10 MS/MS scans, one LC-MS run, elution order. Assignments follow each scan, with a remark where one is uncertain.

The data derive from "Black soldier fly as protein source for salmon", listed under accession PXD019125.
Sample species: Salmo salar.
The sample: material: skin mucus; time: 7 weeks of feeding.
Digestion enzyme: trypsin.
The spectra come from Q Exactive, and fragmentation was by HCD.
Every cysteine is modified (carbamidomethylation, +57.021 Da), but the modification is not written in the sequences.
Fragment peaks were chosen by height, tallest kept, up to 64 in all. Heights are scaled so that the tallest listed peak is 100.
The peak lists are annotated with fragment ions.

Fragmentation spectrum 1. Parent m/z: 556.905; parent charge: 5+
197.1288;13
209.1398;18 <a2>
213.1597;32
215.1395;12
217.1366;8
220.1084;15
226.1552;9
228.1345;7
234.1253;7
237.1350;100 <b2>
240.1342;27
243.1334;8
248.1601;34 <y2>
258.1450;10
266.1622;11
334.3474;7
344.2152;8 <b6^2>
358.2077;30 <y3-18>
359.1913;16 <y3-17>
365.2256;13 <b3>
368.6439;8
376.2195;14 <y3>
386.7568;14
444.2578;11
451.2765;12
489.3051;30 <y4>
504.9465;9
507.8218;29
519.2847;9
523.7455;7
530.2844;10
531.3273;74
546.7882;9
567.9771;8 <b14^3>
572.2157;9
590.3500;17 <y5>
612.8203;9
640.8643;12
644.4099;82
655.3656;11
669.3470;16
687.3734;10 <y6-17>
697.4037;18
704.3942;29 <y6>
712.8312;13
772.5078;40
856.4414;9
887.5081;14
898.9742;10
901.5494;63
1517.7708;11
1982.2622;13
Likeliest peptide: VHKPPKVQEKCQLEINFNTLQTK selected as M+1
Chance of being right: 90%
Not ruled out: none close

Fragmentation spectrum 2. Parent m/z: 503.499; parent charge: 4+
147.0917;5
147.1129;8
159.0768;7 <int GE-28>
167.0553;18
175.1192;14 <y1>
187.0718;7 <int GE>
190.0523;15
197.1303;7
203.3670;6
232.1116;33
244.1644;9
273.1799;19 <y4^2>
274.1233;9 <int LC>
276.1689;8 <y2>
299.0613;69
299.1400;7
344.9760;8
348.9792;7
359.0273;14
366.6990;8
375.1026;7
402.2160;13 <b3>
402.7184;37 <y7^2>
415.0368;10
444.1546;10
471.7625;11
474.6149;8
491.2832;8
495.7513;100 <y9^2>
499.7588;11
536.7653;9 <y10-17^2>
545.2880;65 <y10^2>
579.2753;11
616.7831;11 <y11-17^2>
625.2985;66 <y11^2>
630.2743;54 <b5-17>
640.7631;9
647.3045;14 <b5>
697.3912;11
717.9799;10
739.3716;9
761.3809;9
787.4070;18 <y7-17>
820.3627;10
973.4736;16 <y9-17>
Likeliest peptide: KLCMNICVGESGDRLTR selected as M+2
Chance of being right: 99%
Not ruled out: none close

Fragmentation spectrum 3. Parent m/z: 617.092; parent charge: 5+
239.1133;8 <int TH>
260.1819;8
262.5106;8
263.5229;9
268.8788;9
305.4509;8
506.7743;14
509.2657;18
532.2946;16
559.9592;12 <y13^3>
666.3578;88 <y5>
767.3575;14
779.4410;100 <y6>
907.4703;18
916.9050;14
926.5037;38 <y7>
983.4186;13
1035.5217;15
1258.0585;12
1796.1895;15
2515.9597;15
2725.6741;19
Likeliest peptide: STAGDTHLGGEDFDNRMVNHFISEFKR selected as M+1
Chance of being right: 60%
Not ruled out: none close

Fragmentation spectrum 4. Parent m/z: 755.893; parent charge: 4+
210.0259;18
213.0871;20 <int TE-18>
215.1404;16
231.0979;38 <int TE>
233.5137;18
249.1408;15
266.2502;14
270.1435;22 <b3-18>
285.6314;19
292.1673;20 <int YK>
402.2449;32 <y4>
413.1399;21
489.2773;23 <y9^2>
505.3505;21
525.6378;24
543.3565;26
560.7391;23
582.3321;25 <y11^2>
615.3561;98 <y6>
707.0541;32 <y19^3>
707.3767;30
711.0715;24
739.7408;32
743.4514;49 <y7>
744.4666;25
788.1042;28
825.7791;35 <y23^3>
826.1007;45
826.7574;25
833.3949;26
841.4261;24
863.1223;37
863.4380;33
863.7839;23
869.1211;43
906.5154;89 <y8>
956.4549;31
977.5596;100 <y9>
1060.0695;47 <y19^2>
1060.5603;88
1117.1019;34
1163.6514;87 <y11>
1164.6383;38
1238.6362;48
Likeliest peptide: SVTEQGGELSNEERNLLSVAYKNVVGAR selected as M+1
Chance of being right: 55%
Not ruled out: SVTEQGGELSNEERN(deam)LLSVAYKNVVGAR - 15%; SVTEQGGELSN(deam)EERNLLSVAYKNVVGAR - 15%
A deamidated peptide is hard to tell from a heavier isotope of the unmodified one.

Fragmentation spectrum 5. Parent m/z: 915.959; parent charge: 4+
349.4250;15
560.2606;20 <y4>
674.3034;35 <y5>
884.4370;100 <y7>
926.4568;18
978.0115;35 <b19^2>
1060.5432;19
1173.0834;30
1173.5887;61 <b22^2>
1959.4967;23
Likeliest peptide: VFN(deam)GSGKPIDRGPTVLAEDYLDIMGQPINPQCR selected as M+2
Chance of being right: 50%
Not ruled out: VFNGSGKPIDRGPTVLAEDYLDIMGQPINPQCR selected as M+3 - 10%
A deamidated peptide is hard to tell from a heavier isotope of the unmodified one.

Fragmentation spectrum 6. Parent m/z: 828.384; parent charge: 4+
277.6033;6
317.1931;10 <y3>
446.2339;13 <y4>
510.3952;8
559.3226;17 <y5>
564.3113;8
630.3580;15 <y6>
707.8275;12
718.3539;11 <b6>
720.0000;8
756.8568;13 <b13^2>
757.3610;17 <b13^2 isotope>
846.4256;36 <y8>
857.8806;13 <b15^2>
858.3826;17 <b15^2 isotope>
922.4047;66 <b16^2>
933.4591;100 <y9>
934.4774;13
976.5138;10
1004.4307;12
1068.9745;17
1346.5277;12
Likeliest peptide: ARVDEFPLCGHMVSDEYEQLSSEALEAAR selected as M+1
Chance of being right: 90%
Not ruled out: none close

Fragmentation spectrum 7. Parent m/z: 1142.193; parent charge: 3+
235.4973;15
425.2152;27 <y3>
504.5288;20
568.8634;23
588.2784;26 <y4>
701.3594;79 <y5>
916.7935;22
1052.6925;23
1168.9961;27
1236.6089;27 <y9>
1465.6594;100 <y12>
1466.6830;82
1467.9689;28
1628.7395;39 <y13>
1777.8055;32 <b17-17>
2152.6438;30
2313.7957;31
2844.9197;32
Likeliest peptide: VEDGDKVAVDPSSYGQFYGGDCYLVLYSYR selected as M+2
Chance of being right: 60%
Not ruled out: none close

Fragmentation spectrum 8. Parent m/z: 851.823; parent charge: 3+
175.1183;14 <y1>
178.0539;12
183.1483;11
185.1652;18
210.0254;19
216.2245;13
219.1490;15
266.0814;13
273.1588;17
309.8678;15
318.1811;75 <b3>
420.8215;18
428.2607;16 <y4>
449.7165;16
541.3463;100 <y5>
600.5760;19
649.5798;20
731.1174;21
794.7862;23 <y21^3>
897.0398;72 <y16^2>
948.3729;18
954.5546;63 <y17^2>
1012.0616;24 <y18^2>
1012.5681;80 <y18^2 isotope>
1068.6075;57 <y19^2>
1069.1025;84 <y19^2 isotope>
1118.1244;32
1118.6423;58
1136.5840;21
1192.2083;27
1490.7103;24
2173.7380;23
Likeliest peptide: GLFVIDDKGILRQITINDLPVGR selected as M+1
Chance of being right: 90%
Not ruled out: none close

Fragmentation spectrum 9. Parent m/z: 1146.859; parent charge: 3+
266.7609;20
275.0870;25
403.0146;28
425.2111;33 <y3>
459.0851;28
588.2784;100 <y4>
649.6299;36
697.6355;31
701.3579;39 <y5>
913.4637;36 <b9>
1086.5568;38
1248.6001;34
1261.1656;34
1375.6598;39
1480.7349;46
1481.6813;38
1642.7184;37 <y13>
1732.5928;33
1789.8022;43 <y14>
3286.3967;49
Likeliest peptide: VEDGDKVAVDPSSYGQFYGGDCYLILYSYR selected as M+2
Chance of being right: 55%
Not ruled out: none close

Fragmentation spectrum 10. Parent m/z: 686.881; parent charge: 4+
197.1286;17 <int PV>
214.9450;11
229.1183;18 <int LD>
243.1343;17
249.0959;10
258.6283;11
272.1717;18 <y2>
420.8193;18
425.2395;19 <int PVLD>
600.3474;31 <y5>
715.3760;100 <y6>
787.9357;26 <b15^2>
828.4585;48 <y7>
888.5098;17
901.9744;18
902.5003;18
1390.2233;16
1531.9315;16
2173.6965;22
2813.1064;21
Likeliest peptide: ISSFKDRGISSSLPVLDLIDSIQPR selected as M+1
Chance of being right: 90%
Not ruled out: none close